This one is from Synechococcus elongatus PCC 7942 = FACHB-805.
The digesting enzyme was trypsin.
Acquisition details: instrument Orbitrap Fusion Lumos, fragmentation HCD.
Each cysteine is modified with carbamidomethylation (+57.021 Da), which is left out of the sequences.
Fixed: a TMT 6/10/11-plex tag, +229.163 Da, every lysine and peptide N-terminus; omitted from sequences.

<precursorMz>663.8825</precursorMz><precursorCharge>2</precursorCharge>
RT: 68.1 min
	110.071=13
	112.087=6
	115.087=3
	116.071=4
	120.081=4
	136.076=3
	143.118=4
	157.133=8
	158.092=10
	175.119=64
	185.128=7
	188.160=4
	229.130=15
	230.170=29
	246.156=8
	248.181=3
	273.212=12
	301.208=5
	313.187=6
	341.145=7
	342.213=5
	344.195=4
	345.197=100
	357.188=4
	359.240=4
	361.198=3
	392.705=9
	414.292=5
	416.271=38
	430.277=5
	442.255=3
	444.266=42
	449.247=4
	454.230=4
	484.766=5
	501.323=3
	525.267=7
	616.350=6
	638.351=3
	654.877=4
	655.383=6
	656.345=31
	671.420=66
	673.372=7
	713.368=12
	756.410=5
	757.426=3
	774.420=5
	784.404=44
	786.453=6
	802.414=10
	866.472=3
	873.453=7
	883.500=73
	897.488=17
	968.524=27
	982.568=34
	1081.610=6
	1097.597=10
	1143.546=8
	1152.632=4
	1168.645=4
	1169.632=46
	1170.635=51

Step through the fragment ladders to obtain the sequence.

With a charge of 2+, the precursor at m/z 663.8825 amounts to 1325.750 Da as a neutral molecule.

y ions read from the C-terminal end; the starting point is water plus a proton (19.018):
y1 175.119: +156.101 = R
y2 246.156: +71.037 = A
y3 359.240: +113.084 = L/I
y4 430.277: +71.037 = A
y(n) 671.420: +241.143 = possibly L/I + Q
y(n) 786.453: +115.033 = D
y(n) 883.500: +97.047 = P
y(n) 982.568: +99.068 = V
Difference between MH+ and the last y ion: 344.19 = D with the terminal +229.16

b series, N-terminal residue first, counted from a proton (1.007):
b1 345.197: +344.190 = D with the terminal +229.16
b2 444.266: +99.069 = V
b4 656.345: +212.079 = possibly D + P
b5 713.368: +57.023 = G
b6 784.404: +71.036 = A
b7 897.488: +113.084 = L/I
b8 968.524: +71.036 = A
b9 1081.610: +113.086 = L/I
(MH+ - H2O) less the final b ion: 227.14 = possibly A + R, or L/I + N, or Q + V

Peptide matched to the spectrum: DVPDGALAIAR, computed mass 1325.751 Da. The mass differences alone cannot distinguish L from I.

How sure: 0.99
Identified fragments: 112.09 imm(R-NH3), 157.13 internal-AL-CO, 158.09 y1-NH3, 175.12 y1, 185.13 internal-AL, 229.13 y2-NH3, 230.17 cleaved tag, 246.16 y2, 313.19 internal-GALA, 341.15 internal-PDGA, 342.21 y3-NH3, 345.20 b1, 359.24 y3, 416.27 a2, 430.28 y4, 442.26 y9++, 444.27 b2, 454.23 internal-PDGAL, 525.27 internal-PDGALA, 654.88 precursor-H2O++, 656.35 b4, 671.42 y7, 713.37 b5, 756.41 a6, 784.40 b6, 786.45 y8, 866.47 y9-NH3, 883.50 y9, 897.49 b7, 968.52 b8, 982.57 y10, 1081.61 b9